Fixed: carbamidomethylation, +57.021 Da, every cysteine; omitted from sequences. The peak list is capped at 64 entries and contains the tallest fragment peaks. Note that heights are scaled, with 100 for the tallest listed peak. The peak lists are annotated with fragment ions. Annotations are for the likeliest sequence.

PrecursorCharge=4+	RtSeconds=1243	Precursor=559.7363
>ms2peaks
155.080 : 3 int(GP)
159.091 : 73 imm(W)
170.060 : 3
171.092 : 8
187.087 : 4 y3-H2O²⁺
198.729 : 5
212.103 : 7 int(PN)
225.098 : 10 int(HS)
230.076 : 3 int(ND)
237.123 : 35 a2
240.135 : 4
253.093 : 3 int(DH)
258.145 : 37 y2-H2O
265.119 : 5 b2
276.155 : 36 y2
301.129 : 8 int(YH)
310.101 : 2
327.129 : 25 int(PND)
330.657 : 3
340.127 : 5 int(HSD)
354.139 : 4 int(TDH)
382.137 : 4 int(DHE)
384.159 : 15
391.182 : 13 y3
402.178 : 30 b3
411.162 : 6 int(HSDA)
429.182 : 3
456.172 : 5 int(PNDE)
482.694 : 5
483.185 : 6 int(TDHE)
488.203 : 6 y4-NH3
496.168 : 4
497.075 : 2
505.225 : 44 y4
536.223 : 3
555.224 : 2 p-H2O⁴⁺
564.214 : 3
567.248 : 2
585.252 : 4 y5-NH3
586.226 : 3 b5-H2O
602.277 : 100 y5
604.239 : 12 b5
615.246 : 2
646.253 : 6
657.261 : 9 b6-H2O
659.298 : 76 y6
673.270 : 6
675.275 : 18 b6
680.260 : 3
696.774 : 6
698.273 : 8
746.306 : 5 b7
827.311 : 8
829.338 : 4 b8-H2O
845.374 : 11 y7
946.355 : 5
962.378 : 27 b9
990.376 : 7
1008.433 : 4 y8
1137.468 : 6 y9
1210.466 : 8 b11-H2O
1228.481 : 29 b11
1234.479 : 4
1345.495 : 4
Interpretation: TYHSDAATDHEYWGPNDEK - very high
Molecular formula: C97H130N26O36
Monoisotopic mass: 2234.9141 Da
Share of listed intensity explained: 85%
Bond coverage: 14 of 18
Protein match: Methyltransferase (SMACR_07622, A0A8S8ZDI5)
Protein positions: 119-137
Neutral mass: 2234.916 Da

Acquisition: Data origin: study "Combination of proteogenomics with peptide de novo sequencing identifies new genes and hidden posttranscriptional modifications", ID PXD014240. This sample is of Sordaria macrospora origin. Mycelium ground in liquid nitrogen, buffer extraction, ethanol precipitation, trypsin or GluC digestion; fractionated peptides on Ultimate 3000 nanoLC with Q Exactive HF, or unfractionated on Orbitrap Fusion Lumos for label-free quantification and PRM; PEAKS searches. The sample: strain: R19027 (wild type); genotype: wild type; genome: PRJNA391581; material: mycelium; time: 7 days; medium: BMM liquid medium; method: trypsin digestion, pH 8. Protein cleavage by trypsin.